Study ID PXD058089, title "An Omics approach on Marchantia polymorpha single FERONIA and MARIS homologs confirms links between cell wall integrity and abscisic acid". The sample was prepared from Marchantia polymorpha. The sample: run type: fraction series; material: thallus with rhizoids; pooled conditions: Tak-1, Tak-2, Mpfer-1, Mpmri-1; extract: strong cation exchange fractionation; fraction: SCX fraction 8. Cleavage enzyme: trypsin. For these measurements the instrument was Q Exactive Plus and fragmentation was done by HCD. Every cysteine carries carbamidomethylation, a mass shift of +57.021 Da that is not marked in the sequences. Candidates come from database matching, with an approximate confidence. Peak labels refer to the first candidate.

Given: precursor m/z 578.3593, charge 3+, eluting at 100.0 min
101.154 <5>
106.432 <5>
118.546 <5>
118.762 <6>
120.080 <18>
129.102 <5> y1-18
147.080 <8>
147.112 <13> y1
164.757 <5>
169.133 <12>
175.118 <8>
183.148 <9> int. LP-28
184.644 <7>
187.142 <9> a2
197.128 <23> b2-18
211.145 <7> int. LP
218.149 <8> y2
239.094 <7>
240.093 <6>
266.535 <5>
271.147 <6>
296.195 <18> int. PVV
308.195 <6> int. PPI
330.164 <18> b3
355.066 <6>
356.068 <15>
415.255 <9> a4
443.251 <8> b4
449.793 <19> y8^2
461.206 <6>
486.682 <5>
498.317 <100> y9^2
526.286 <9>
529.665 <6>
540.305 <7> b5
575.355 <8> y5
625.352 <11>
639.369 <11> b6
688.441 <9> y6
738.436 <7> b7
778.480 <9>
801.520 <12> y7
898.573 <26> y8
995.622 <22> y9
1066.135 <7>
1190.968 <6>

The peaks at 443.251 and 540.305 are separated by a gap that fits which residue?
A residue mass of 97.053, that of proline (P), matches the observed gap of 97.054.

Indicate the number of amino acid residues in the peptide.
Its length is 16 residues.

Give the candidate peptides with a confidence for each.
ITDLPVVPPIIIMLAK
Posterior probability: 0.99

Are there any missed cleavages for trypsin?
No missed cleavages.

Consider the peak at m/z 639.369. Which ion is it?
The peak at m/z 639.369 is the ion b6, which here means the first 6 residues (ITDLPV), charge 1+.

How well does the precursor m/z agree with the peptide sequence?
The mass error is -0.7 ppm, as the calculated m/z is 578.3597.

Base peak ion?
Peak at m/z 498.317, assigned y9^2: the last 9 residues (PPIIIMLAK), charge 2+.